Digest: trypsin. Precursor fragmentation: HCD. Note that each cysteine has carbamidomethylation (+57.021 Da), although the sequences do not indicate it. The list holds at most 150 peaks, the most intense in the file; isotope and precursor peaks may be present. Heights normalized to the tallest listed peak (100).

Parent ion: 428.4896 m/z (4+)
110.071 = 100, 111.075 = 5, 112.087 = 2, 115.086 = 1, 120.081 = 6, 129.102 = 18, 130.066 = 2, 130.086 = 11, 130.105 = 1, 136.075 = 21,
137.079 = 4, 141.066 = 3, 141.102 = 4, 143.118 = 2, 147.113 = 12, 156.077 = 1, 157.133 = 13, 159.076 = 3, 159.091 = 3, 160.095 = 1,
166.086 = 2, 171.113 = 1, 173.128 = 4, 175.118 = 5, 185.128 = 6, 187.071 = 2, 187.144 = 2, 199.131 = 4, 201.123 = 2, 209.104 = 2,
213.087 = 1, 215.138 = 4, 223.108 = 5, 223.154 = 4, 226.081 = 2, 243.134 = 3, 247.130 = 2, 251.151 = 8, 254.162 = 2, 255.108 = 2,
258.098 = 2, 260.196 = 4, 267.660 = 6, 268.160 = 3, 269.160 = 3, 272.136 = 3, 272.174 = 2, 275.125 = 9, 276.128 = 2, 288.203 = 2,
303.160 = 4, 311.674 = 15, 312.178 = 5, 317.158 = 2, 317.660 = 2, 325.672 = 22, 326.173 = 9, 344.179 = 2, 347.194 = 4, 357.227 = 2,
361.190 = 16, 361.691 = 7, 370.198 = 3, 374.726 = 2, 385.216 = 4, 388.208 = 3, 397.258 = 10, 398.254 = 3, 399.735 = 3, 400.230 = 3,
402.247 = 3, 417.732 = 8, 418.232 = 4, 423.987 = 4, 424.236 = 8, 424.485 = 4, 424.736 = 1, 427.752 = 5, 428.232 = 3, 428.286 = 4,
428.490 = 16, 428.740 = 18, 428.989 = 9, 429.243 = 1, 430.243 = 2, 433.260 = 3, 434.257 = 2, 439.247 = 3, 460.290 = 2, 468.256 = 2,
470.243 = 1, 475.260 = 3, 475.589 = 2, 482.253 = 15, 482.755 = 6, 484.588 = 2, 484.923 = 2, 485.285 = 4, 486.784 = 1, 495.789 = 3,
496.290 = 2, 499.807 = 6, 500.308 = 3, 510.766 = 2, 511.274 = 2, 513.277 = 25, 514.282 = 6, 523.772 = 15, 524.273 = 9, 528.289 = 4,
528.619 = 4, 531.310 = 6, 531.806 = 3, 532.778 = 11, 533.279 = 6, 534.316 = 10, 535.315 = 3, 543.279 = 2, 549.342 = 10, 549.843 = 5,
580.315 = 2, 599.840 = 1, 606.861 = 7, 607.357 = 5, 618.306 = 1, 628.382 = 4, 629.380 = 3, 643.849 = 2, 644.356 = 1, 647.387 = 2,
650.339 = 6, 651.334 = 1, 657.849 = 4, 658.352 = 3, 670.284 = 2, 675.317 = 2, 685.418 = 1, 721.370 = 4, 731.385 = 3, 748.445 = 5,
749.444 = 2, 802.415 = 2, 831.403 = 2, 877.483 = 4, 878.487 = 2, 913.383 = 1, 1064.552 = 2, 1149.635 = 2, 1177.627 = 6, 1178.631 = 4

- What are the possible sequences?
  * DRIQHALETIHHLK (confident)

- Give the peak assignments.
  147.11 y1, 260.20 y2, 397.26 y3, 199.13 y3²⁺, 534.32 y4, 267.66 y4²⁺, 748.45 y6, 374.73 y6²⁺, 877.48 y7, 439.25 y7²⁺, 495.79 y8²⁺, 531.31 y9²⁺, 599.84 y10²⁺, 400.23 y10³⁺, 399.74 y13⁴⁺, 272.14 b2, 385.22 b3, 513.28 b4, 650.34 b5, 325.67 b5²⁺, 721.37 b6, 361.19 b6²⁺, 417.73 b7²⁺, 482.25 b8²⁺, 1064.55 b9, 532.78 b9²⁺, 1177.63 b10, 657.85 b11²⁺, 484.59 b12³⁺, 129.10 y1-H2O, 130.09 y1-NH3, 430.24 y7-H2O²⁺, 486.78 y8-H2O²⁺, 255.11 b2-NH3, 317.16 b5-NH3²⁺, 523.77 b9-H2O²⁺, 580.32 b10-H2O²⁺, 357.23 a3, 485.29 a4, 1149.64 a10, 423.99 parent-H2O⁴⁺, 424.24 parent-NH3⁴⁺, 428.49 parent⁴⁺, 157.13 internal AL-CO, 185.13 internal AL, 187.14 internal TI-CO, 209.10 internal HA, 215.14 internal TI, 223.15 internal IH-CO, 243.13 internal LE, 247.13 internal HH-CO, 251.15 internal IH, 275.13 internal HH, 326.17 internal LET-H2O, 344.18 internal LET, 388.21 internal IHH, 110.07 imm. H, 112.09 imm. R-NH3, 111.08 imm. H isotope, 130.11 y1-H2O isotope, 268.16 y4²⁺ isotope, 276.13 internal HH isotope, 317.66 b5-NH3²⁺ isotope, 361.69 b6²⁺ isotope, 418.23 b7²⁺ isotope, 424.49 parent-NH3⁴⁺ isotope, 424.74 parent-NH3⁴⁺ 2nd isotope, 428.74 parent⁴⁺ isotope, 428.99 parent⁴⁺ 2nd isotope, 429.24 parent⁴⁺ 3rd isotope, 482.76 b8²⁺ isotope, 484.92 b12³⁺ isotope, 496.29 y8²⁺ isotope, 514.28 b4 isotope, 524.27 b9-H2O²⁺ isotope, 533.28 b9²⁺ isotope, 535.32 y4 isotope, 658.35 b11²⁺ isotope, 749.44 y6 isotope, 878.49 y7 isotope, 1178.63 b10 isotope